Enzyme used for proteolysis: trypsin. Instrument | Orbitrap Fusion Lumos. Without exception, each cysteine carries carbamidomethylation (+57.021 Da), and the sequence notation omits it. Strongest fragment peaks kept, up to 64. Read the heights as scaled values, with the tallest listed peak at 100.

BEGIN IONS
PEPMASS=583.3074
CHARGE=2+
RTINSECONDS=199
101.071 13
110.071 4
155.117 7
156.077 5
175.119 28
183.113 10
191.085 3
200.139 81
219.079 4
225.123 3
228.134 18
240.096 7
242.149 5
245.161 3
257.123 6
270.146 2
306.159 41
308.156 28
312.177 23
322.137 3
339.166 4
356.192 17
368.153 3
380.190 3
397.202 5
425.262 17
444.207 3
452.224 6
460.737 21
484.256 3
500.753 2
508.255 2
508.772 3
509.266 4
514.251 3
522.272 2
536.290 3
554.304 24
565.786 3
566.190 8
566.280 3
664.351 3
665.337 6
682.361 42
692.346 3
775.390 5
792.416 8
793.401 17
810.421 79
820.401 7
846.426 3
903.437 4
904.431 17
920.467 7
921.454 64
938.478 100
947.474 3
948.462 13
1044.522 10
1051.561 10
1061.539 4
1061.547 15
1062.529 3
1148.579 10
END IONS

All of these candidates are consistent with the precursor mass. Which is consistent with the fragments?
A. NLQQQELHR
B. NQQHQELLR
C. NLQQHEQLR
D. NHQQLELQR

Choice A, NLQQQELHR.

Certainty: near certain, 99%
Assigned peaks: 101.071 [Q immonium]; 110.071 [H immonium]; 175.119 [y1+]; 200.139 [a2+]; 228.134 [b2+]; 242.149 [internal-LQ]; 257.123 [internal-QQ]; 312.177 [y2+]; 339.166 [b3-NH3+]; 356.192 [b3+]; 380.190 [internal-ELH]; 397.202 [y6-NH3++]; 425.262 [y3+]; 460.737 [y7-H2O++]; 484.256 [b4+]; 536.290 [y4-H2O+]; 554.304 [y4+]; 664.351 [y5-H2O+]; 665.337 [y5-NH3+]; 682.361 [y5+]; 792.416 [y6-H2O+]; 793.401 [y6-NH3+]; 810.421 [y6+]; 920.467 [y7-H2O+]; 921.454 [y7-NH3+]; 938.478 [y7+]; 1051.561 [y8+]